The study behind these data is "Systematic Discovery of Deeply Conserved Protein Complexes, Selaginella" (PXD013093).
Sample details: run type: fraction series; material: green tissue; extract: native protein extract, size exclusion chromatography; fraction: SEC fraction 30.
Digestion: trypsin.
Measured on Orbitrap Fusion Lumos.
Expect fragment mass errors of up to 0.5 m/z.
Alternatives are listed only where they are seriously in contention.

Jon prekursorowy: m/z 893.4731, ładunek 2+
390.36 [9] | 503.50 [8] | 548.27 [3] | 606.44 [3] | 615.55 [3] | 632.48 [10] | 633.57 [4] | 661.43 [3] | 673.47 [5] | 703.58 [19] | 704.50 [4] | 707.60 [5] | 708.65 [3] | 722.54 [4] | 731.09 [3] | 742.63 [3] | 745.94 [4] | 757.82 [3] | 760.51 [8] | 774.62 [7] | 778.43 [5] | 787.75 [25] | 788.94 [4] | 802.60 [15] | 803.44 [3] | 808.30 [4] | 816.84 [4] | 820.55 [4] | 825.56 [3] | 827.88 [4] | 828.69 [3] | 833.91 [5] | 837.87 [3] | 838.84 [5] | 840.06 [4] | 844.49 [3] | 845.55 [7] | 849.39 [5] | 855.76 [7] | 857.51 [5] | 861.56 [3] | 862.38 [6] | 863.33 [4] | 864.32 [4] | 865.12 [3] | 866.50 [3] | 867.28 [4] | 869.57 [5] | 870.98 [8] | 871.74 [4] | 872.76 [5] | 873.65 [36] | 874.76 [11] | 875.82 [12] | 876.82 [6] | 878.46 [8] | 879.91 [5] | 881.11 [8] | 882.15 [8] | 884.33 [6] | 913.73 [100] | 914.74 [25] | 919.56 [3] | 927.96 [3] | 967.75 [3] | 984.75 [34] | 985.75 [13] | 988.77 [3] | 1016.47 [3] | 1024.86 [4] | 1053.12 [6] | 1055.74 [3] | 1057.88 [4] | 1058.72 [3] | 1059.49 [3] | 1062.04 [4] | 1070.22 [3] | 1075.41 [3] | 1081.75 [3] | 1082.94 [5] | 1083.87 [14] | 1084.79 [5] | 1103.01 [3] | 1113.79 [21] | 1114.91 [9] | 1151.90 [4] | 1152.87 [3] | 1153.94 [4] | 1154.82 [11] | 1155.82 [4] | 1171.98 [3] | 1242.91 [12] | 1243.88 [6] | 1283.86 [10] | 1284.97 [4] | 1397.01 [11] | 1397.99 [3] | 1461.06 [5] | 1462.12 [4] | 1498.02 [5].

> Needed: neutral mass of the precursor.
First m/z − 1.00728, then × 2: 1784.932 Da.

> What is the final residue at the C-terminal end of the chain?
It is arginine (R).

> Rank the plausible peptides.
VLLW[Dioxidation]EEAPIAEITNR (fairly high)

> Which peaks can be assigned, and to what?
390.36: y3
503.50: y4
615.55: y5-NH3
632.48: y5
633.57: y5 isotope
673.47: b5
703.58: y6
704.50: y6 isotope
774.62: a6
787.75: y13^2+
802.60: b6
803.44: b6 isotope
873.65: b7
874.76: b7 isotope
913.73: y8
914.74: y8 isotope
967.75: y9-NH3
984.75: y9
985.75: y9 isotope
1055.74: a9
1083.87: b9
1084.79: b9 isotope
1113.79: y10
1114.91: y10 isotope
1154.82: b10
1155.82: b10 isotope
1242.91: y11
1243.88: y11 isotope
1283.86: b11
1284.97: b11 isotope
1397.01: b12
1397.99: b12 isotope
1498.02: b13

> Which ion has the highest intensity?
The identity of the m/z 913.73 peak is y8: the last 8 residues (PIAEITNR), charge 1+.

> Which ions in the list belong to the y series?
y3, y4, y5, y6, y8, y9, y10, y11 and y13.